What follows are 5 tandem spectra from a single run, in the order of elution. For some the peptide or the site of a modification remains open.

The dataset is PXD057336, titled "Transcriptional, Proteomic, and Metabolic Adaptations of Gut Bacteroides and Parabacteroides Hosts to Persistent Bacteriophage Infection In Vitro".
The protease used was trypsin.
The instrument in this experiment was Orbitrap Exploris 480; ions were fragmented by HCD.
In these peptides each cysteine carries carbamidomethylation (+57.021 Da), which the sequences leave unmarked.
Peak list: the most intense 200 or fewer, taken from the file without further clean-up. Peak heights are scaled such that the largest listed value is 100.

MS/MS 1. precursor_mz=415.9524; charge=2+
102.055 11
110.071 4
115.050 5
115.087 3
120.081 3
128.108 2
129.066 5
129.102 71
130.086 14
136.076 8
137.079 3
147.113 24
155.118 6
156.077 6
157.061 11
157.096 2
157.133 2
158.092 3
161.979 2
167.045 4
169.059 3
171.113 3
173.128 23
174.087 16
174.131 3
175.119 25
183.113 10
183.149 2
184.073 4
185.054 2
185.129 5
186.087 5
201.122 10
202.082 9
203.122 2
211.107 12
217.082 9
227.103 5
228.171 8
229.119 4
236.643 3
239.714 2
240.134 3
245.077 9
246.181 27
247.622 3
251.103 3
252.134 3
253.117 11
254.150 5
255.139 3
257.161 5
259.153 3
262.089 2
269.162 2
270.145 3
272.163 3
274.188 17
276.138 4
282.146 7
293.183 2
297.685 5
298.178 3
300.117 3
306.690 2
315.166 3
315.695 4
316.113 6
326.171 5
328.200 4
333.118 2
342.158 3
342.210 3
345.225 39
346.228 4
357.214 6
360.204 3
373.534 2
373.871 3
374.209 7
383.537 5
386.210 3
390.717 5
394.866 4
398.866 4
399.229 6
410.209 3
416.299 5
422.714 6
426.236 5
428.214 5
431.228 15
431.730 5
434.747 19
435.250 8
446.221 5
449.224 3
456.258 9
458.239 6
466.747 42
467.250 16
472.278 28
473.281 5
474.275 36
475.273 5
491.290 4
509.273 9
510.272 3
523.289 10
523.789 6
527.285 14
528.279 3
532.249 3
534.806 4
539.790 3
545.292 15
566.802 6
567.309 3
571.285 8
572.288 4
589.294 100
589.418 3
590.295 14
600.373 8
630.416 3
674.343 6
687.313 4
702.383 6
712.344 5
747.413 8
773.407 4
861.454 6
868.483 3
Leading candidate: no peptide assigned
Precursor neutral mass: 829.890 Da
Several fragments fit a peptide of similar m/z: VKESTIDEAVR, charge 3, m/z 416.23; its peaks: 175.119 y1, 228.171 b2, 274.188 y2, 345.225 y3, 357.214 b3, 545.292 b5, 589.294 y5, 702.383 y6, 773.407 b7

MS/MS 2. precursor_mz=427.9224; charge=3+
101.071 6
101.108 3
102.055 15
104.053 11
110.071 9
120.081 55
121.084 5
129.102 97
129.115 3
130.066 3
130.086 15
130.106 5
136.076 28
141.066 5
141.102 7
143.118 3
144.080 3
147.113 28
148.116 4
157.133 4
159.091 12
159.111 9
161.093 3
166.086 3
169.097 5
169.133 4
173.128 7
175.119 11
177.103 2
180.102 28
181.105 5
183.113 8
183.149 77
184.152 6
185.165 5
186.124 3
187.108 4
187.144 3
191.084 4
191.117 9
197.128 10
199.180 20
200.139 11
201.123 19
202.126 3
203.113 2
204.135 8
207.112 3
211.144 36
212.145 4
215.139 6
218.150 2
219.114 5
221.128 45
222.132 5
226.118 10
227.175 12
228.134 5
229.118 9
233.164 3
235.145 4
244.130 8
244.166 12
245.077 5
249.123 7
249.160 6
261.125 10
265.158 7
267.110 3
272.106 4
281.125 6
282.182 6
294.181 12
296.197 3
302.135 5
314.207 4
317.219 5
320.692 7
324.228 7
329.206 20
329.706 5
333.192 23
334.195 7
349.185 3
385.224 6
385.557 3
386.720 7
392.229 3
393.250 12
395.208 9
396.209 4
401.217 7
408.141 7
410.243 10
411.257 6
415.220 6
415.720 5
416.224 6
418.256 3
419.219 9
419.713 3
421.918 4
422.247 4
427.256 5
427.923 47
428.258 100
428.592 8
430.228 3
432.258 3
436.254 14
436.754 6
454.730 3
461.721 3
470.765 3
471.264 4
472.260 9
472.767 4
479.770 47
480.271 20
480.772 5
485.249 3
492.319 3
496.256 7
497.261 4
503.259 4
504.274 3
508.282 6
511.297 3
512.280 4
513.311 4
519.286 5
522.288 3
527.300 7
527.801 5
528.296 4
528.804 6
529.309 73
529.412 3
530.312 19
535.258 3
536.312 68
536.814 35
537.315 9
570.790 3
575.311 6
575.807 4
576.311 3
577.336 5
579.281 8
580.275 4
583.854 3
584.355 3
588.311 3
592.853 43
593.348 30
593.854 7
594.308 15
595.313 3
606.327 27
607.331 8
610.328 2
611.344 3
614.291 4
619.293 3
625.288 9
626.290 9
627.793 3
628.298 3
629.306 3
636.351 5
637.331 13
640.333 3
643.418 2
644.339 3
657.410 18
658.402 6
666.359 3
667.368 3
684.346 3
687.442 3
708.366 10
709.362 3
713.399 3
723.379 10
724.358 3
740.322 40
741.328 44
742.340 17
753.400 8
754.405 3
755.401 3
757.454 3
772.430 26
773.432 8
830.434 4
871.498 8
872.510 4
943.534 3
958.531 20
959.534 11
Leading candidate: LLPPAASLESRK - 0.45
Precursor neutral mass: 1280.745 Da
Ions assigned: 129.102 y1-H2O, 427.923 prec 3+, 479.770 y9 2+, 147.113 y1, 772.430 y7-H2O, 199.180 a2, 480.271 y9 2+ isotope, 958.531 y9, 130.086 y1-NH3, 102.055 imm(E), 227.175 b2, 959.534 y9 isotope, 773.432 y7-H2O isotope, 324.228 b3, 386.720 y7-H2O 2+, 480.772 y9 2+ 2nd isotope, 519.286 y4, 422.247 prec-NH3 3+, 528.296 y10 2+, 148.116 y1 isotope, 421.918 prec-H2O 3+, 101.108 imm(K), 129.115 imm(R), 492.319 b5, 470.765 y9-H2O 2+

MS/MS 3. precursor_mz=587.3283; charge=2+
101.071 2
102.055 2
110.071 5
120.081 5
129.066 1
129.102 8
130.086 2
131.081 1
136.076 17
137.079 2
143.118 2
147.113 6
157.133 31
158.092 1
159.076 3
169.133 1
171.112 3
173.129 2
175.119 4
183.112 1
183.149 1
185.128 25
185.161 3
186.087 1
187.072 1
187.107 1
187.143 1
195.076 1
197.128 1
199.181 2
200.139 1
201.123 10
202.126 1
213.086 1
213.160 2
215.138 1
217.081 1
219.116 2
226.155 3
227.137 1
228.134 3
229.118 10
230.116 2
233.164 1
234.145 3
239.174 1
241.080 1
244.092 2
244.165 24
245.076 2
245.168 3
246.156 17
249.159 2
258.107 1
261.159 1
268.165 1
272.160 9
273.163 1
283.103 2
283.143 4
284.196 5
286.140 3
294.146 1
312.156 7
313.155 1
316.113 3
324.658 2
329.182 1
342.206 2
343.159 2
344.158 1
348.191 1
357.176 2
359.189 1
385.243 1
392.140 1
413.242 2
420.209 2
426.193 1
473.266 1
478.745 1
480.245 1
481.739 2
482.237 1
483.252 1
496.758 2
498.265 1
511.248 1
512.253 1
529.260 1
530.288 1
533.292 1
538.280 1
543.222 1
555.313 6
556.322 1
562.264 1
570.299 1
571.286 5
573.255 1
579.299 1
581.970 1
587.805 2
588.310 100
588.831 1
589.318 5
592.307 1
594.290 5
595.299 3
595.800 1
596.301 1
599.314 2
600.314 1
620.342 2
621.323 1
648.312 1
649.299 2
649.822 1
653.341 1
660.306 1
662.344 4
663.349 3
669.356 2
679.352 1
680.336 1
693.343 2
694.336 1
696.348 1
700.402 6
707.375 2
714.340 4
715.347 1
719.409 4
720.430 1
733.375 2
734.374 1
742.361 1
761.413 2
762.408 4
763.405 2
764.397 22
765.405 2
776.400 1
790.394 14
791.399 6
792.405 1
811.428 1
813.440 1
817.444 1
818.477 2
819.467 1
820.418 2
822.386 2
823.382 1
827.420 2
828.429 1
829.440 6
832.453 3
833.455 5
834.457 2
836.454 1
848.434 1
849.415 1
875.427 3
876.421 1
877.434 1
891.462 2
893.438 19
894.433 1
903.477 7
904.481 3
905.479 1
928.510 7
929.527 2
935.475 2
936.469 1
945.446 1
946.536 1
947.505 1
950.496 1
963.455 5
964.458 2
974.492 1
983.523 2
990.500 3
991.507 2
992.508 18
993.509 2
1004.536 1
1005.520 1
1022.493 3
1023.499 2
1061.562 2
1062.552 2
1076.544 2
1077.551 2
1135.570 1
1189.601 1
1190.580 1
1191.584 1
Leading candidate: unknown
Precursor neutral mass: 1172.642 Da

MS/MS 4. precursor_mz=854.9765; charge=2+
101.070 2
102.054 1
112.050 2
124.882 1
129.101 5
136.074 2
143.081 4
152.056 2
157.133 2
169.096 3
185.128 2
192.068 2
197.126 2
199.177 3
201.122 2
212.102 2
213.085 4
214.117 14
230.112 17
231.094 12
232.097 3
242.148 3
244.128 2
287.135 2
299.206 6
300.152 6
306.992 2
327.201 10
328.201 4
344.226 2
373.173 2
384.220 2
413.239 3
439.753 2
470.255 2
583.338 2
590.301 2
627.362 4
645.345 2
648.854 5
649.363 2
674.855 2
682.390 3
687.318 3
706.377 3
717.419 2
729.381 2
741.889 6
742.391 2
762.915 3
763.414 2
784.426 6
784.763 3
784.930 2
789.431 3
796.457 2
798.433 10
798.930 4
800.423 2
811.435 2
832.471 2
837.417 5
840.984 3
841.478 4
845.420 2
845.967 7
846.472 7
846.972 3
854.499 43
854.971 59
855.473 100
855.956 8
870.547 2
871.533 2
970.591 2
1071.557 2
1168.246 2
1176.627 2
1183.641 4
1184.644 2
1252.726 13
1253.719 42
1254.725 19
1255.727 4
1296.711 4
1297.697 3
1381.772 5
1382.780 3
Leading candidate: unassigned
Precursor neutral mass: 1707.938 Da

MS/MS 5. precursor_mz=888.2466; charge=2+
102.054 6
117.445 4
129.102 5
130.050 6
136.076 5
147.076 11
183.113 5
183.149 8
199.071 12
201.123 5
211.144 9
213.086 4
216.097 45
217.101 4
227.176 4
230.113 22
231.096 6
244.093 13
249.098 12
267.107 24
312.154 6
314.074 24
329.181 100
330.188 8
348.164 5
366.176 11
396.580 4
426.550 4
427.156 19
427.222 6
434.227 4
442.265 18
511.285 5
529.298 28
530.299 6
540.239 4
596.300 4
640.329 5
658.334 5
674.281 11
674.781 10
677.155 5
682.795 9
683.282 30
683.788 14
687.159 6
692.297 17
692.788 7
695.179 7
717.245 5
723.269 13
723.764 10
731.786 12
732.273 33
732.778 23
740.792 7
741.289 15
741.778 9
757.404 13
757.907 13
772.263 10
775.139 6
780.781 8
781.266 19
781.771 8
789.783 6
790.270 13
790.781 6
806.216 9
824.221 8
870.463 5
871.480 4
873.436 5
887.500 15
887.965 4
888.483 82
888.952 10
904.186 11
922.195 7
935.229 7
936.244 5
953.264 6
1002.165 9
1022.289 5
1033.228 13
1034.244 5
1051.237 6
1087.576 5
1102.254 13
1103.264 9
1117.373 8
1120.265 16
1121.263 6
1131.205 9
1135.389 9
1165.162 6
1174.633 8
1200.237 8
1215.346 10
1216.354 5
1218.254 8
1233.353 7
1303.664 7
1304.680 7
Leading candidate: unknown
Precursor neutral mass: 1774.479 Da